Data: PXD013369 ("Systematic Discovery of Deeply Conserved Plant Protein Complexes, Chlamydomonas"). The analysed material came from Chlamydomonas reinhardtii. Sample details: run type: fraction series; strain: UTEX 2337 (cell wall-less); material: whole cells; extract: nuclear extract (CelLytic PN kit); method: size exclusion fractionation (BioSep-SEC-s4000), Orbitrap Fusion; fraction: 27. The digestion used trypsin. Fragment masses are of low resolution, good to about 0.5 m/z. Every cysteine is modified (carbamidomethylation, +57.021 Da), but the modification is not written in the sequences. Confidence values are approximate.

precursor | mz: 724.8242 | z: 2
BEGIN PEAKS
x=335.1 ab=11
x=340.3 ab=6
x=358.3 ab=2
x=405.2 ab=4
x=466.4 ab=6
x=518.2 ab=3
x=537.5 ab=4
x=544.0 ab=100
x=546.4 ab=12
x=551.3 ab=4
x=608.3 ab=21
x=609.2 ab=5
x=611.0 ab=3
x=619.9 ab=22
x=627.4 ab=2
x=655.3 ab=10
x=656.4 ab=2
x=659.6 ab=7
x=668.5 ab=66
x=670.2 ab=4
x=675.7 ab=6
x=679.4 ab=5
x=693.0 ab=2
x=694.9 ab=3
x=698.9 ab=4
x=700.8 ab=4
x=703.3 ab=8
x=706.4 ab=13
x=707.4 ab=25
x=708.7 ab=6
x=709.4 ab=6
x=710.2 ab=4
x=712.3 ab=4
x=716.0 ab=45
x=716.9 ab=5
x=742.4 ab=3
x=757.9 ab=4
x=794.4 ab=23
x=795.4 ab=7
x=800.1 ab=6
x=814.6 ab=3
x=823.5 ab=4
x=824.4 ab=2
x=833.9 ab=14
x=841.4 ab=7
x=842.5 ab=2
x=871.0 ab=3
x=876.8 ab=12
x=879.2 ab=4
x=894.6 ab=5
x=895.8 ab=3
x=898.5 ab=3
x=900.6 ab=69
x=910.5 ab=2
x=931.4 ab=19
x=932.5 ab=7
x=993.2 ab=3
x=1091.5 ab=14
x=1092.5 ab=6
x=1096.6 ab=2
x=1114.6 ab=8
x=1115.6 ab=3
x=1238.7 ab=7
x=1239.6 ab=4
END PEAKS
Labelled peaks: 335.1 y2; 551.3 y4; 608.3 y5; 707.4 y6; 794.4 y7; 931.4 y8; 1091.5 y9; 546.4 y9^2+; 1238.7 y10; 619.9 y10^2+; 668.5 y11^2+; 358.3 b3; 518.2 b4; 655.3 b5; 742.4 b6; 841.4 b7; 898.5 b8; 1114.6 b10; 340.3 b3-H2O; 823.5 b7-H2O; 1096.6 b10-H2O; 627.4 a5; 716.0 p-H2O^2+; 609.2 y5 isotope; 656.4 b5 isotope; 795.4 y7 isotope; 824.4 b7-H2O isotope; 842.5 b7 isotope; 932.5 y8 isotope; 1092.5 y9 isotope; 1115.6 b10 isotope; 1239.6 y10 isotope
Putative peptide: LPFCHSVGSECR, 99%
Mods: only the fixed ones; Elemental formula: C60H93N19O19S2; Error: +0.1 ppm; Explained intensity: 52%; Backbone bonds with an ion: 9 of 11; Organism: Chlamydomonas reinhardtii; Order not fixed by the main ion series: S9-E10, C11-R12